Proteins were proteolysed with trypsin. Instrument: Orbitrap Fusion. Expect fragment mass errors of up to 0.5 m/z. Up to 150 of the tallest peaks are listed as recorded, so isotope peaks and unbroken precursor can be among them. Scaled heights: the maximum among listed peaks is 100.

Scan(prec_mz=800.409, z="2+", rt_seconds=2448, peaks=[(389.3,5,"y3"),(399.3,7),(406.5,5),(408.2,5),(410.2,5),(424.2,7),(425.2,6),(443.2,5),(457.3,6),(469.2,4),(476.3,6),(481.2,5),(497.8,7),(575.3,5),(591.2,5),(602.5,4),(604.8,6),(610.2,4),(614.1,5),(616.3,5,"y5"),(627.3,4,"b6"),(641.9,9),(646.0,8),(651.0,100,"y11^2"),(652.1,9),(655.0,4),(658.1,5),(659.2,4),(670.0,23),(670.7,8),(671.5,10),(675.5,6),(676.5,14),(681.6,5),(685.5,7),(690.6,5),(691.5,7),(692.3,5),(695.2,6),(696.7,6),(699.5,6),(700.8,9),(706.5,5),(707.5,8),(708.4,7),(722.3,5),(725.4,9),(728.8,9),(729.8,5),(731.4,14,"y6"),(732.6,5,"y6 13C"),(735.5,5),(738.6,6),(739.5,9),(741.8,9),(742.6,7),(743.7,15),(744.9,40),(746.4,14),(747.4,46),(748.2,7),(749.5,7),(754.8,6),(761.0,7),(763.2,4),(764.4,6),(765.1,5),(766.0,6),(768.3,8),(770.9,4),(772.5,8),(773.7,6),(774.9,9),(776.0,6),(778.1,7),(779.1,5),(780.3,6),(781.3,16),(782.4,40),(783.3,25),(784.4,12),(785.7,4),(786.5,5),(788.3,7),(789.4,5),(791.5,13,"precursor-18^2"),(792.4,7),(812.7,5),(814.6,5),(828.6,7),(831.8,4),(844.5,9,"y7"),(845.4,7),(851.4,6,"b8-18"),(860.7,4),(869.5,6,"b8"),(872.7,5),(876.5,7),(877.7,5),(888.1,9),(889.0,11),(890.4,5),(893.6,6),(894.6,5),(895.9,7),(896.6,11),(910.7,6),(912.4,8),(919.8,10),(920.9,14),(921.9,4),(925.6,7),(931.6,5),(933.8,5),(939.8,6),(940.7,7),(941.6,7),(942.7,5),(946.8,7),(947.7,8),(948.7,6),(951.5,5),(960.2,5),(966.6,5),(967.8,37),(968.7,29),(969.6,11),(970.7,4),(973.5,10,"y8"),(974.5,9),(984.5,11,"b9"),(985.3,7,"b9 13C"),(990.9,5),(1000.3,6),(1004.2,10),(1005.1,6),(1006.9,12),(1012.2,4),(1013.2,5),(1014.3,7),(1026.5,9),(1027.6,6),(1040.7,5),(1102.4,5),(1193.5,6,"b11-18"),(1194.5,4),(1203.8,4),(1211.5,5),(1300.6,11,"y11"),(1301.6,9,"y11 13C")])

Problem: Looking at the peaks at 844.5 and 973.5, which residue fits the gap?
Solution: The distance between the peaks is 129.0, which fits the residue mass of glutamate (E), 129.0.

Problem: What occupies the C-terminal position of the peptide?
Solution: Lysine, i.e. K.

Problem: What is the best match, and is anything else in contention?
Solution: EGLPTEEIDNILEK
ID confidence: 99%